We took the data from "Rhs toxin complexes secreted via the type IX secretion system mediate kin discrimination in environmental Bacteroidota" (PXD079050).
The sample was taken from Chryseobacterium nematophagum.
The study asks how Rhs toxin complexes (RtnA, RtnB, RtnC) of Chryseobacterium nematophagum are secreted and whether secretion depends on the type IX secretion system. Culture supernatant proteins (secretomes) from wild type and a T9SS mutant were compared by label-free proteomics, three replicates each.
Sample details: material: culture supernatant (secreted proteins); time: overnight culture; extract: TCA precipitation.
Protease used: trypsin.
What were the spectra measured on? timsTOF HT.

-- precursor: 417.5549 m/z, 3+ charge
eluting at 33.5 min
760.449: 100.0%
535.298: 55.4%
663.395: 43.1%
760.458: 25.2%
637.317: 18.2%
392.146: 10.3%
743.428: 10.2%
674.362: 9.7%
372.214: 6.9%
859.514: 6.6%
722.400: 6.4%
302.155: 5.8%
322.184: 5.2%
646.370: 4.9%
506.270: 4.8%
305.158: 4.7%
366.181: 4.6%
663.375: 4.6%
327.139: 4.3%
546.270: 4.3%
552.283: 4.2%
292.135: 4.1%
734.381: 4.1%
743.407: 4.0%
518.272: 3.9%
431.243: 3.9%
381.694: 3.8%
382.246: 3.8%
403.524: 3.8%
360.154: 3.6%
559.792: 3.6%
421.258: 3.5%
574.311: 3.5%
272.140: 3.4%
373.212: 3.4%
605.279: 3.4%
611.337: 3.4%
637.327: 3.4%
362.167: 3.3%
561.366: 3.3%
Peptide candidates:
- FDEVPKNVFR, confident, 99%
Modified residues: none; Theoretical neutral mass: 1249.6455 Da; Observed mass: 1249.643 Da; Order not shown by the fragments: F1-E3, F9-R10
Labelled peaks: 322.184 is y2 | 421.258 is y3 | 535.298 is y4 | 663.395 is y5 | 760.449 is y6 | 859.514 is y7 | 392.146 is b3 | 305.158 is y2-NH3 | 518.272 is y4-NH3 | 646.370 is y5-NH3 | 743.428 is y6-NH3 | 372.214 is y6-NH3++